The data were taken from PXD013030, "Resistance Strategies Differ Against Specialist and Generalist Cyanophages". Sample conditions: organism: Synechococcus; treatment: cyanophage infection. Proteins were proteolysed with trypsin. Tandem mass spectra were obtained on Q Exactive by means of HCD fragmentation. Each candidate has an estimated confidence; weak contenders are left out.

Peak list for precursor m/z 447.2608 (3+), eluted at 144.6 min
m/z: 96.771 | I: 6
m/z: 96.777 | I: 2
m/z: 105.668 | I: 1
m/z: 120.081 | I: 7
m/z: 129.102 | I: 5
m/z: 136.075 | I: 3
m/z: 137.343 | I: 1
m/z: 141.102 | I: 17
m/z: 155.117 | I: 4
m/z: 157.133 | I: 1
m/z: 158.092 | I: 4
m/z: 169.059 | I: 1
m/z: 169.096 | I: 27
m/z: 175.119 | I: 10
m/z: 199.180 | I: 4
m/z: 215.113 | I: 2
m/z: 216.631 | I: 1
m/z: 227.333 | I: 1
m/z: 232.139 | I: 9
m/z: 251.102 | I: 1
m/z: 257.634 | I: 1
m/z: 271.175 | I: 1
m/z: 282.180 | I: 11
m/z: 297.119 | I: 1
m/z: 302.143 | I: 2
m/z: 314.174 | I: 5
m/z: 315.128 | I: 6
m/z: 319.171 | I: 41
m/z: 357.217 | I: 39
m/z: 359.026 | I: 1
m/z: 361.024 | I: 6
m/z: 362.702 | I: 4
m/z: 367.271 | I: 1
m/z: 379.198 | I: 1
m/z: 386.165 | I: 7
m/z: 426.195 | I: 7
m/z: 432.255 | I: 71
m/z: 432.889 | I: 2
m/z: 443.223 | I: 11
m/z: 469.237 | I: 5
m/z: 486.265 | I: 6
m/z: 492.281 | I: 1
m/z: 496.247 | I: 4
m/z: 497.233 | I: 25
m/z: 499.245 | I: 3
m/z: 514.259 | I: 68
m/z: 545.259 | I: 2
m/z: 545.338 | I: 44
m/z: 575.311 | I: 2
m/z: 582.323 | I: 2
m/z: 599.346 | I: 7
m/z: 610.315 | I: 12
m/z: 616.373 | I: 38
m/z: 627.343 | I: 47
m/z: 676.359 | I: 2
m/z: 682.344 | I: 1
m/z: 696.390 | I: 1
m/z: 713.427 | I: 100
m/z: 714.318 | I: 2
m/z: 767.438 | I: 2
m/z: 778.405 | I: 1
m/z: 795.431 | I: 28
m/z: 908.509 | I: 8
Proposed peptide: KAENALPAILSGR - confident
Modifications: none | Monoisotopic mass: 1338.7619 Da | Mass error: -1.0 ppm | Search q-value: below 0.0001 | Neutral mass: 1338.761 Da | Stretches of unproven order: K1-N4
Peaks accounted for: 175.119 is y1 +R, 232.139 is y2 +G, 319.171 is y3 +S, 432.255 is y4 +L, 216.631 is y4(2+), 545.338 is y5 +I, 616.373 is y6 +A, 713.427 is y7 +P, 357.217 is y7(2+), 443.223 is b4, 514.259 is b5 +A, 257.634 is b5(2+), 627.343 is b6 +L, 314.174 is b6(2+), 362.702 is b7(2+) +P, 795.431 is b8 +A, 908.509 is b9 +I, 158.092 is y1-NH3, 215.113 is y2-NH3, 302.143 is y3-NH3, 599.346 is y6-NH3, 426.195 is b4-NH3, 496.247 is b5-H2O, 497.233 is b5-NH3, 610.315 is b6-NH3, 778.405 is b8-NH3, 486.265 is a5, 767.438 is a8, 141.102 is int. PA-CO, 169.096 is int. PA, 282.180 is int. ALP, 297.119 is int. AEN-H2O, 315.128 is int. AEN, 386.165 is int. AENA